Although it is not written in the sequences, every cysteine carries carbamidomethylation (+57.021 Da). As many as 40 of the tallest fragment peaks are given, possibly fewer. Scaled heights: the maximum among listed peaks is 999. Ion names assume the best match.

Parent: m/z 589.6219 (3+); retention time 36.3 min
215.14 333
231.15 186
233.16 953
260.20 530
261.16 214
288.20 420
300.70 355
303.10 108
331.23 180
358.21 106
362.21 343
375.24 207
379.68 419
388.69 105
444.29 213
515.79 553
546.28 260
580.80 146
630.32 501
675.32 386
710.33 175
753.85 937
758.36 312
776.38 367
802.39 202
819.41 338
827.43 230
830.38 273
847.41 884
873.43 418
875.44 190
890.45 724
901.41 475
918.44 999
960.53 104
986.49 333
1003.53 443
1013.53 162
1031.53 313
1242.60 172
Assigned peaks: 444.29 y4 | 300.70 y5^2 | 358.21 y6^2 | 515.79 y9^2 | 630.32 y12^2 | 710.33 y13^2 | 753.85 y14^2 | 261.16 b2 | 827.43 y7-NH3 | 1013.53 y9-NH3 | 1242.60 y12-NH3 | 233.16 a2
Proposed sequence: FLSCGGDSVEDRGIVR [0.90]
Modified residues: only the fixed ones
Elemental formula: C73H119N23O26S
Precursor mass error: +1.2 ppm
Intensity explained: 31%
Bond coverage: 7 of 15
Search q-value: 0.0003
Neutral mass: 1765.844 Da
Order not shown by the fragments: F1-L2, G5-D7, S8-E10, G13-R16

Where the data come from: Taxon: Leishmania mexicana MHOM/GT/2001/U1103. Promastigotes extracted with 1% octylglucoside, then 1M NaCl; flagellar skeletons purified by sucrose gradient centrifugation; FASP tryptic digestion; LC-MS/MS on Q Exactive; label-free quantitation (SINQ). Sample details: strain: MHOM/GT/2001/U1103 Cas9 T7; material: flagellar skeletons (axonemes) of promastigotes; genotype: parental (Cas9 T7); extract: detergent- and salt-insoluble flagellar skeleton fraction. The proteins were cleaved with trypsin. Measured on Q Exactive (HCD).